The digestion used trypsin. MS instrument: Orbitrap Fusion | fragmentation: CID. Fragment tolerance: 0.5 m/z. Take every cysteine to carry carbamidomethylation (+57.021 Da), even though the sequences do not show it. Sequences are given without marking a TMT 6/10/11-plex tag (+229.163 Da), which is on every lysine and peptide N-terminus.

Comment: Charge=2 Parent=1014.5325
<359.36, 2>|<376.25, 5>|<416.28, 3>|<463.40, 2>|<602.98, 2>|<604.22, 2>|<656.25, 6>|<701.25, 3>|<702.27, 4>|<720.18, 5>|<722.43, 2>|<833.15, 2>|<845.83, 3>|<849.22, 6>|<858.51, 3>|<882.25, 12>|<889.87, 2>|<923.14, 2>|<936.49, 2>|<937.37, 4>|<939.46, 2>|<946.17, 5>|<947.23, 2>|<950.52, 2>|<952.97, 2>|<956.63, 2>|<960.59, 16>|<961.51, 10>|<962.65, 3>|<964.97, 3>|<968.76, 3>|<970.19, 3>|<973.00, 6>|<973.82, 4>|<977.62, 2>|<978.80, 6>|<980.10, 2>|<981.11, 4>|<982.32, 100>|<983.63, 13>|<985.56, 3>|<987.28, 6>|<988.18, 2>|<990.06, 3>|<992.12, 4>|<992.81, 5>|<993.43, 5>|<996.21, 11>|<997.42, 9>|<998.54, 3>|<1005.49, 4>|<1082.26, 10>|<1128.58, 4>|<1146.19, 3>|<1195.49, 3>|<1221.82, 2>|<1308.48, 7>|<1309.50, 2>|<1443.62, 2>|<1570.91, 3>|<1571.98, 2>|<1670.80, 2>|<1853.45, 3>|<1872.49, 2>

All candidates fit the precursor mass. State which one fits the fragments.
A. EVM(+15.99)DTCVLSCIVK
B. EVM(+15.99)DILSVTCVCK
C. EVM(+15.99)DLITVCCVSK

Answer: C
The number of matched b and y ions is 7 for A, 9 for B and 14 for C.

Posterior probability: 99%
What each peak is:
m/z 376.25: y1+
m/z 702.27: b4-H2O+
m/z 720.18: b4+
m/z 722.43: y4+
m/z 833.15: b5+
m/z 882.25: y5+
m/z 946.17: b6+
m/z 947.23: b6+ isotope
m/z 1005.49: precursor-H2O++
m/z 1082.26: y7+
m/z 1128.58: b8-H2O+
m/z 1195.49: y8+
m/z 1308.48: y9+
m/z 1309.50: y9+ isotope